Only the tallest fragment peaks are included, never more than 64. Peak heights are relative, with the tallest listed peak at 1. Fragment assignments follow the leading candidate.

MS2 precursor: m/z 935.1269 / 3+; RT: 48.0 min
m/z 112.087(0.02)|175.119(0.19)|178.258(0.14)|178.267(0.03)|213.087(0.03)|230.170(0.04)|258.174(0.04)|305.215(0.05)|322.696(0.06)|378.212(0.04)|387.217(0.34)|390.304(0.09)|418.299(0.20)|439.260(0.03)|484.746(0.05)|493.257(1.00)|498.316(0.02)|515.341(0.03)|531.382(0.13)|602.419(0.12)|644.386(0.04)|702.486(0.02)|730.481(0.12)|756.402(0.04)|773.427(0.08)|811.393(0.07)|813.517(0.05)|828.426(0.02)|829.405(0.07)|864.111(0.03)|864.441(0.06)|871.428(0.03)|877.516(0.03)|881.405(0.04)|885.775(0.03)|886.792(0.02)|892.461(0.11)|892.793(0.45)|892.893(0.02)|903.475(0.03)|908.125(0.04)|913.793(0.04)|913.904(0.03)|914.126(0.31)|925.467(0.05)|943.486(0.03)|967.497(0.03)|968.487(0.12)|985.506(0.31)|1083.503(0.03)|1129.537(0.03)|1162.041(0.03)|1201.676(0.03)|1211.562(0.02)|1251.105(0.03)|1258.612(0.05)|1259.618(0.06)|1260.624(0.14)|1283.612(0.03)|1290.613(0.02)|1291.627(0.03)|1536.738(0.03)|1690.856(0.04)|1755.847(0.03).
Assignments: y(1) = 175.12 | y(4) = 515.34 | y(4)^2+ = 258.17 | y(5) = 644.39 | y(5)^2+ = 322.70 | y(6) = 773.43 | y(6)^2+ = 387.22 | y(8) = 985.51 | y(8)^2+ = 493.26 | b(1) = 418.30 | b(2) = 531.38 | b(3) = 602.42 | b(4) = 730.48 | b(5) = 877.52 | y(4)-17 = 498.32 | y(6)-17 = 756.40 | y(6)-18^2+ = 378.21 | y(7)-17 = 871.43 | y(8)-18 = 967.50 | y(8)-17 = 968.49 | y(8)-17^2+ = 484.75 | y(9)-17 = 1083.50 | y(10)-17 = 1211.56 | b(5)-64 = 813.52 | b(9)-64 = 1201.68 | a(1) = 390.30 | a(4) = 702.49 | p-64^3+ = 913.79 | DP internal = 213.09 | immonium R-17 = 112.09 | cleaved tag = 305.22
Call: [+304.2071]-ILAQM[+15.9949]TGTEYM[+15.9949]QDPDEEALRR
Assignment confidence: 99%
Chemical formula: C111[13C]7H192N30[15N]2O42S2
Monoisotopic mass: 2802.3489 Da
Mass error: +3.6 ppm
Bond coverage: 10 of 20
Source protein: LIM domain-binding protein 3 (Ldb3, Q9JKS4)
Residues: 274-294
Neutral mass: 2802.359 Da
Order not fixed by the main ion series: T6-D13, P14-D15, A18-R20

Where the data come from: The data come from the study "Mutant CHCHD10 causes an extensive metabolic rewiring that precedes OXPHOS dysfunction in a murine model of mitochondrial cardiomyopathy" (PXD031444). The biological source of the sample is Mus musculus. The sample: material: heart. Enzyme used for proteolysis: trypsin. Recorded with HCD fragmentation (instrument: Orbitrap Fusion Lumos).